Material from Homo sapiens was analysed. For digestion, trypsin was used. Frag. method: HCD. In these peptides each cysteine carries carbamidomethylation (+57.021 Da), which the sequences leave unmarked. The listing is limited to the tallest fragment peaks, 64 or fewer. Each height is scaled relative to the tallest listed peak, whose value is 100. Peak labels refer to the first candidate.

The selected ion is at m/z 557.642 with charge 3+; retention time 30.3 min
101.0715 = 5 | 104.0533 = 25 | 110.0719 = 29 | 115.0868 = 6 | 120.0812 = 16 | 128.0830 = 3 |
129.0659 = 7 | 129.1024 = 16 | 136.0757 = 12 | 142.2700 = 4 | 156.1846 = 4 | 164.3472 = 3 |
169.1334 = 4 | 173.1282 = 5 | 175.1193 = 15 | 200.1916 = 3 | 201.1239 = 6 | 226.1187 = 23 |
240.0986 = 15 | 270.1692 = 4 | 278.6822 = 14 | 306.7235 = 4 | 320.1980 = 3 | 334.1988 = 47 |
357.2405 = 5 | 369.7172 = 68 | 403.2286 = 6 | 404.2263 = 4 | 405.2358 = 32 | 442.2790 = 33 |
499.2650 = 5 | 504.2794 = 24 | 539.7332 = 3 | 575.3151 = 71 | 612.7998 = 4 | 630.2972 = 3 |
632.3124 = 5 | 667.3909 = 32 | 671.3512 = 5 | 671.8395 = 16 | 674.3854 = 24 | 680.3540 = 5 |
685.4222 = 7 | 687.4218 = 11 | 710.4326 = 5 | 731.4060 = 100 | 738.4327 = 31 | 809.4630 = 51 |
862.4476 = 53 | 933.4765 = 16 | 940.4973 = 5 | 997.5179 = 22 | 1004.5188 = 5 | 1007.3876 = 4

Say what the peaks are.
175.1193 (y1 +R) | 403.2286 (y3 +VE) | 504.2794 (y4 +T) | 575.3151 (y5 +A) | 674.3854 (y6 +V) | 731.4060 (y7 +G) | 862.4476 (y8 +M) | 933.4765 (y9 +A) | 1004.5188 (y10 +A) | 442.2790 (b4) | 270.1692 (b5^2 +P) | 667.3909 (b6 +Q) | 334.1988 (b6^2) | 738.4327 (b7 +A) | 369.7172 (b7^2) | 809.4630 (b8 +A) | 405.2358 (b8^2) | 940.4973 (b9 +M) | 997.5179 (b10 +G) | 499.2650 (b10^2) | 710.4326 (a7) | 173.1282 (int(TV-CO)) | 201.1239 (int(TV)) | 226.1187 (int(PQ)) | 101.0715 (imm(Q)) | 104.0533 (imm(M))

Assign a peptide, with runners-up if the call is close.
RATLPQAAMGVATVER - secure

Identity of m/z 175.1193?
Peak at m/z 175.1193, assigned y1: the last residue (R), charge 1+.